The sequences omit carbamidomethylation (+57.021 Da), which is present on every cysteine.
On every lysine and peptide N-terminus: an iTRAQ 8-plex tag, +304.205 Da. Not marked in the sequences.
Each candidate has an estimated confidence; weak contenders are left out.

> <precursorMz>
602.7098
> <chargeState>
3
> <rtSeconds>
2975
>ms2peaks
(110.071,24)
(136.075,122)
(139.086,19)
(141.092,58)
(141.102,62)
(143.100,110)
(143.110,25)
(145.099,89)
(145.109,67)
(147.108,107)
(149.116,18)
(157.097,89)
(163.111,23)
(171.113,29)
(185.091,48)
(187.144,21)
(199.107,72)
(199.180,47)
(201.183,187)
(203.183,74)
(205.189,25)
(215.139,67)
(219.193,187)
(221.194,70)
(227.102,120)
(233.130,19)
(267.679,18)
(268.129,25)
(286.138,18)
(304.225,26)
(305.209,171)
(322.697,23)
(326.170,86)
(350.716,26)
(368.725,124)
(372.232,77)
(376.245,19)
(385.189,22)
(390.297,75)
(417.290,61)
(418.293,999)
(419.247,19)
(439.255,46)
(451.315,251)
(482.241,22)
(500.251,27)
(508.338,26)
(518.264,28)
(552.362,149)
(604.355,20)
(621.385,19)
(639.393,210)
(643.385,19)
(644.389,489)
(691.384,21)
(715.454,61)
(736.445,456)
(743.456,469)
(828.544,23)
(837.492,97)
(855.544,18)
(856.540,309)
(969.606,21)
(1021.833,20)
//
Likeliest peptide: LPEVLITPSTK
Probability: 99%
Molecular formula: C69[13C]14H144N18[15N]2O23
Mass error: -2.6 ppm
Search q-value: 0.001
Protein: phosphoribosylaminoimidazolesuccinocarboxamide synthase (PCOR1329_LOCUS62623, A0ABN9W398)
Protein positions: 162-172
Precursor neutral mass: 1805.108 Da
Identified fragments: 157.097: internal PS-CO | 171.113: internal TP-CO | 185.091: internal PS | 187.144: internal IT-CO | 199.107: internal TP | 215.139: internal IT | 227.102: internal PE | 267.679: y2-H2O++ | 268.129: internal TPS-H2O | 286.138: internal TPS | 305.209: whole tag | 326.170: internal PEV | 368.725: y4++ | 390.297: a1 | 418.293: b1 | 419.247: y5++ | 439.255: internal PEVL | 451.315: y1 | 552.362: y2 | 621.385: y3-H2O | 639.393: y3 | 644.389: b3 | 736.445: y4 | 743.456: b4 | 828.544: a5 | 837.492: y5 | 856.540: b5

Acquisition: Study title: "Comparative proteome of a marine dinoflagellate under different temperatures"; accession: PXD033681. The sample was taken from Prorocentrum donghaiense. Sample details: material: cells; medium: K medium in filtered seawater (30 psu); itraq mix: 19, 22, 25 and 28 °C, two biological replicates each. The proteins had been digested by trypsin. Precursors were fragmented using HCD; instrument: Q Exactive.